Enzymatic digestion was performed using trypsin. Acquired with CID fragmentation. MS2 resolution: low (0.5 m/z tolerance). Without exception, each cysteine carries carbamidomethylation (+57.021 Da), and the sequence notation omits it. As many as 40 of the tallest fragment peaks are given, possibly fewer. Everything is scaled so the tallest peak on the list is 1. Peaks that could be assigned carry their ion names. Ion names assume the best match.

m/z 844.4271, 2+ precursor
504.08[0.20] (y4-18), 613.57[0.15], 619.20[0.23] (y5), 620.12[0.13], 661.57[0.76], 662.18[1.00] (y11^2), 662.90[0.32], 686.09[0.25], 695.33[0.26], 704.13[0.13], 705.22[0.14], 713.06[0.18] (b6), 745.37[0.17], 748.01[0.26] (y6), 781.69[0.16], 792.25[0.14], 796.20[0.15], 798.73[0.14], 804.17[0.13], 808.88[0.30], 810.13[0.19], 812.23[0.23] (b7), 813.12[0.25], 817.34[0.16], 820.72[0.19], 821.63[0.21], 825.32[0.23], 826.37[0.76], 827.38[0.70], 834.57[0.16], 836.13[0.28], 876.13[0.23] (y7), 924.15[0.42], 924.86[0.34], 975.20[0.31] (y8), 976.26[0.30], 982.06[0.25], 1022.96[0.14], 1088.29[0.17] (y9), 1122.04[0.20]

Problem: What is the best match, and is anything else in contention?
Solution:
* SYDPHIVQEPAIYR (confidence 99%)